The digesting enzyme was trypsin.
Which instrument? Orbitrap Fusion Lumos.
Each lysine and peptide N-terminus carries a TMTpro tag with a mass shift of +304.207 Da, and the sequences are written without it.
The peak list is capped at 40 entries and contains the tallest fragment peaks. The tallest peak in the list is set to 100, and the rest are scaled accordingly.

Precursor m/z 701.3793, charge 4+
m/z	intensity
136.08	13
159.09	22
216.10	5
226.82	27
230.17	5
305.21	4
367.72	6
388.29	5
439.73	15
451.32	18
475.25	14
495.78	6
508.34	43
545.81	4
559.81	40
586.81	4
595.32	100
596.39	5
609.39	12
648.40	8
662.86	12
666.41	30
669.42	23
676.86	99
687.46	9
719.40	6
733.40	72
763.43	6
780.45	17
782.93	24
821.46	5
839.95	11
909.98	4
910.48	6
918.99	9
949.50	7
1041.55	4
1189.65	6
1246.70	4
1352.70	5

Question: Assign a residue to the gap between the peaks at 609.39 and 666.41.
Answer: The gap comes to 57.02. The residue that fits is glycine (G), residue mass 57.02.

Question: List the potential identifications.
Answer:
1) RMQAAGAQAYLVNTGWNGTGK (99%)

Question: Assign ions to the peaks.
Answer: 451.32 [y1], 508.34 [y2], 609.39 [y3], 666.41 [y4], 780.45 [y5], 495.78 [b7²⁺], 559.81 [b8²⁺], 1189.65 [b9], 595.32 [b9²⁺], 1352.70 [b10], 676.86 [b10²⁺], 733.40 [b11²⁺], 782.93 [b12²⁺], 839.95 [b13²⁺], 918.99 [b15²⁺], 648.40 [y4-H2O], 763.43 [y5-NH3], 586.81 [b9-NH3²⁺], 909.98 [b15-H2O²⁺], 910.48 [b15-NH3²⁺], 216.10 [int(NT)], 136.08 [immonium Y], 159.09 [immonium W], 305.21 [intact tag]

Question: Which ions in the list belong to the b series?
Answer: b7, b8, b9, b10, b11, b12, b13 and b15.

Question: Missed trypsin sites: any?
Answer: The peptide has 1, after R1.

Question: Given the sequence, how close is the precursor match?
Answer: The theoretical value, m/z 701.3796, yields a relative error of -0.4 ppm.

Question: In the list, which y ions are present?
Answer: y1, y2, y3, y4 and y5.